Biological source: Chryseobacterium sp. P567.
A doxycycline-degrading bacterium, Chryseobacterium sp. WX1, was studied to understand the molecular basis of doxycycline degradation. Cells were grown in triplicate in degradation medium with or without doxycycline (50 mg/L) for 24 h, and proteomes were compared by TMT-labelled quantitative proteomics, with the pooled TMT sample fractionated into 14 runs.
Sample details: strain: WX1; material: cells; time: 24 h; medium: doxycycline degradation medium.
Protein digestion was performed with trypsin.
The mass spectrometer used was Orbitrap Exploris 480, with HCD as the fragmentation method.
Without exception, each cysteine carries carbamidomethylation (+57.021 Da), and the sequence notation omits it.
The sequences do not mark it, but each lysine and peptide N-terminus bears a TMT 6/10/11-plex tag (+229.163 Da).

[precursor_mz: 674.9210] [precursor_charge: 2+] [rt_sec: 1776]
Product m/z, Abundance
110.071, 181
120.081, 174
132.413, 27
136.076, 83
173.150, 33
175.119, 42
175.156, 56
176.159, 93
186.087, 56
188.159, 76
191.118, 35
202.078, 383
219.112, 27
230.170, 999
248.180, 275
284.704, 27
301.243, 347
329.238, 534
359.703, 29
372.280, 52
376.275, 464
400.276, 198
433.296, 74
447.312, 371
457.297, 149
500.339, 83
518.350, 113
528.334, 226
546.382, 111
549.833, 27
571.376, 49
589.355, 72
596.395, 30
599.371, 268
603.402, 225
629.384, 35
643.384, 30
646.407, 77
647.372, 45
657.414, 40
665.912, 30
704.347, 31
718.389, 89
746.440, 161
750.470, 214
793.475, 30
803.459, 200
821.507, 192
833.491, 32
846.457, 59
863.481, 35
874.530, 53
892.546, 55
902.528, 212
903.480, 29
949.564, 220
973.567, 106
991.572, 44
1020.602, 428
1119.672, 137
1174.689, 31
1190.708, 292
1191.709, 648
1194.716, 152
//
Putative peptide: VAGAAFGVAK
Probability correct: 99%
Competing matches: none close
Modified residues: only the fixed ones; Calculated monoisotopic mass: 1347.8280 Da; Intensity explained: 64%; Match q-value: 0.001; Precursor neutral mass: 1347.827 Da
Annotation:
- 120.081: imm F
- 191.118: int AF-CO
- 219.112: int AF
- 230.170: cleaved tag
- 301.243: a1
- 329.238: b1
- 372.280: a2
- 376.275: y1
- 400.276: b2
- 447.312: y2
- 457.297: b3
- 500.339: a4
- 528.334: b4
- 546.382: y3
- 571.376: a5
- 599.371: b5
- 603.402: y4
- 665.912: precursor-H2O 2+
- 746.440: b6
- 750.470: y5
- 803.459: b7
- 821.507: y6
- 874.530: a8
- 892.546: y7
- 902.528: b8
- 949.564: y8
- 973.567: b9
- 1020.602: y9